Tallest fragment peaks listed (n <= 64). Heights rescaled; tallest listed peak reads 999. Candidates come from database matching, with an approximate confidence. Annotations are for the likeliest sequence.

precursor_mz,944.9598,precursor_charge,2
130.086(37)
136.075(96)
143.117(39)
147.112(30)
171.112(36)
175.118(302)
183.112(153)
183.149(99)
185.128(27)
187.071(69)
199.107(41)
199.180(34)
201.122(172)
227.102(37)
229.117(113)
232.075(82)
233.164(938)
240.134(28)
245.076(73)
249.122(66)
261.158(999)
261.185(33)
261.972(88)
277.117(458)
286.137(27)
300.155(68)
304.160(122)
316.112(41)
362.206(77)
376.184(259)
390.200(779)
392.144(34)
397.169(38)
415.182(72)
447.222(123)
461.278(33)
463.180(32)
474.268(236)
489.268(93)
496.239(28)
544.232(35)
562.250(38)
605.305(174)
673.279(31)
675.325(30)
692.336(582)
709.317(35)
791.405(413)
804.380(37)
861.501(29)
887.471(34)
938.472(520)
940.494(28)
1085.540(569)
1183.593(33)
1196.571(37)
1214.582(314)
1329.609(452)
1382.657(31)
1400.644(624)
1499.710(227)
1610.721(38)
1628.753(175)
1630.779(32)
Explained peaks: int VA-CO 143.12, int VA 171.11, y1 175.12, int AD 187.07, int EV-CO 201.12, int EV 229.12, a2 233.16, int DE 245.08, int FE-CO 249.12, b2 261.16, int FE 277.12, int VAD 286.14, int EVA 300.16, y2 304.16, int ADE 316.11, a3 362.21, int FEV 376.18, b3 390.20, int DEF 392.14, int EVAD 415.18, int FEVA 447.22, int ADEF 463.18, y4 474.27, b4 489.27, y5 605.31, b6 675.33, y6 692.34, y7 791.41, b7 804.38, y8 938.47, y9 1085.54, y10-H2O 1196.57, y10 1214.58, y11 1329.61, y12 1400.64, y13 1499.71, y14 1628.75
Potential peptides:
1. IFEVADEFFVSMGLER (99%)
Modified residues: none
Theoretical neutral mass: 1887.9077 Da
Precursor error: -1.4 ppm
Share of listed intensity explained: 88%
Backbone bonds with an ion: 13 of 15
Protein match: Angiotensin-converting enzyme (TRIADDRAFT_37492, B3RUA8)

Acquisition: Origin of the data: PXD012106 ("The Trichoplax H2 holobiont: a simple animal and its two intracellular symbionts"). The sample derives from Trichoplax sp. H2. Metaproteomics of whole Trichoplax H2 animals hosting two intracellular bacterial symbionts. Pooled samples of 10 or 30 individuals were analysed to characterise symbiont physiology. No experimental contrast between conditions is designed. Conditions of this sample: material: whole animals. Proteins were digested with trypsin. Mass spectrometer Q Exactive, fragmentation HCD.